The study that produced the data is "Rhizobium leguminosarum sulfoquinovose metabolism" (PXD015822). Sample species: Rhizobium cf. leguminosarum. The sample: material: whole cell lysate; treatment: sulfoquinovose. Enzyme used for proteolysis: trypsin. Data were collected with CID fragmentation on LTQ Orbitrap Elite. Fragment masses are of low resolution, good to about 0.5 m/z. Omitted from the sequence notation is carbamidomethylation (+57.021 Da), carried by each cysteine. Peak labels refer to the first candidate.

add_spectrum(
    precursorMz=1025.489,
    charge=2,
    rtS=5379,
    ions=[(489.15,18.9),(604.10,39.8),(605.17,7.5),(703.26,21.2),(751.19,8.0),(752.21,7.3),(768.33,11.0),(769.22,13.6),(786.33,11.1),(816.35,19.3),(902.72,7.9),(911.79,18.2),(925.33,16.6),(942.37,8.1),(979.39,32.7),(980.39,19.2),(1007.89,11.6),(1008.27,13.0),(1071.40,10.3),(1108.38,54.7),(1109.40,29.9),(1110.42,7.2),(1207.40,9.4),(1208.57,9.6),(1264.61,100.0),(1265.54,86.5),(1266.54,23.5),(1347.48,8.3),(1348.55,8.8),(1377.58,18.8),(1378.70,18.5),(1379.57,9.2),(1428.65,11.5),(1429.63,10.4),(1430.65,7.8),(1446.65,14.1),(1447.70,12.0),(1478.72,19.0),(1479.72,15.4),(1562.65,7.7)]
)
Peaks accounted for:
489.15  y4
604.10  y5
703.26  y6
816.35  y7
979.39  y8
1108.38  y9
1207.40  y10
1264.61  y11
1377.58  y12
1478.72  y13
786.33  b7
942.37  b9
1071.40  b10
1347.48  b12
1446.65  b13
768.33  b7-H2O
769.22  b7-NH3
925.33  b9-NH3
1428.65  b13-H2O
605.17  y5 isotope
980.39  y8 isotope
1109.40  y9 isotope
1265.54  y11 isotope
1378.70  y12 isotope
1447.70  b13 isotope
1479.72  y13 isotope
Top candidate: DLNNN[Deamidated]TIGVEYLVDQGER
Estimated confidence: 35%
Other possibilities: DLN[Deamidated]NNTIGVEYLVDQGER (confidence 35%); DLNN[Deamidated]NTIGVEYLVDQGER (confidence 25%)
Observed mass: 2048.963 Da